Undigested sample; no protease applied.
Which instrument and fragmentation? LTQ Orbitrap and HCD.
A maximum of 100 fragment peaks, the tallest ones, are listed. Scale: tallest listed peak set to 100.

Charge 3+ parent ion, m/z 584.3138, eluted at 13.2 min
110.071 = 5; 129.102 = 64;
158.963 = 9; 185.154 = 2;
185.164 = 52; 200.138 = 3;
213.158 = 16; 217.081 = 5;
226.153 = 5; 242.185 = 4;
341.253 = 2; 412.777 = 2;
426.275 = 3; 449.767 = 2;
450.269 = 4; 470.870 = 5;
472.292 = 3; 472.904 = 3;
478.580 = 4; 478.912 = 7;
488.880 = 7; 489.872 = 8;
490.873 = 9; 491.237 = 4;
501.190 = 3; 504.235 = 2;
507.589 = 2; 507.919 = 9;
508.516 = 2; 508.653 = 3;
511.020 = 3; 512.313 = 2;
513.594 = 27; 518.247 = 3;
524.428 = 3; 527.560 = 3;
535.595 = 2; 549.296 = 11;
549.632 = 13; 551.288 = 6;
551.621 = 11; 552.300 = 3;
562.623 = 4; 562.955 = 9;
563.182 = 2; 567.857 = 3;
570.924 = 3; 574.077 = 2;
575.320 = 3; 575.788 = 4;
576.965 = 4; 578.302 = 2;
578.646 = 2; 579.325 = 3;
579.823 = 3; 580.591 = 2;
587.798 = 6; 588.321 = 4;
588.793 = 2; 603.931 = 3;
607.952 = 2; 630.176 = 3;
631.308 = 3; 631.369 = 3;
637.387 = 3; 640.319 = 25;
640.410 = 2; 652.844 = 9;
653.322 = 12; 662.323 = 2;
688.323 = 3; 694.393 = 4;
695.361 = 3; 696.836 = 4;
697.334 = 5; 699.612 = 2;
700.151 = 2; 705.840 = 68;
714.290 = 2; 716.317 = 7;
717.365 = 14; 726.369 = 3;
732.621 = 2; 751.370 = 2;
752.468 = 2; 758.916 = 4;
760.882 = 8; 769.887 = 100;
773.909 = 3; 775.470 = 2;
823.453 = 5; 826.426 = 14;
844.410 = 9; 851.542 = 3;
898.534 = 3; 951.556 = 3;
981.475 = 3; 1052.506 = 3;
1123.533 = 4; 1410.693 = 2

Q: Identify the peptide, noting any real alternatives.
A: VIKMGVAAHKKSHEES
Posterior probability: 0.99
Also possible: none

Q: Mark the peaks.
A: imm H = 110.07 | a_2 = 185.16 | b_2 = 213.16 | y_2-H2O = 217.08 | internal IK = 242.19 | b_3 = 341.25 | b_4 = 472.29 | y_8++ = 491.24 | y_4 = 501.19 | y_14+++ = 513.59 | y_9-NH3++ = 518.25 | y_15+++ = 551.29 | y_15+++ iso1 = 551.62 | prec-H2O+++ = 578.30 | prec-H2O+++ iso1 = 578.65 | y_12-H2O++ = 631.31 | y_12++ = 640.32 | b_13++ = 694.39 | y_13-H2O++ = 696.84 | y_13-H2O++ iso1 = 697.33 | y_13++ = 705.84 | y_6 = 716.32 | b_14++ = 758.92 | y_14-H2O++ = 760.88 | y_14++ = 769.89 | y_15++ = 826.43 | y_7 = 844.41 | y_8 = 981.48 | y_9 = 1052.51 | y_10 = 1123.53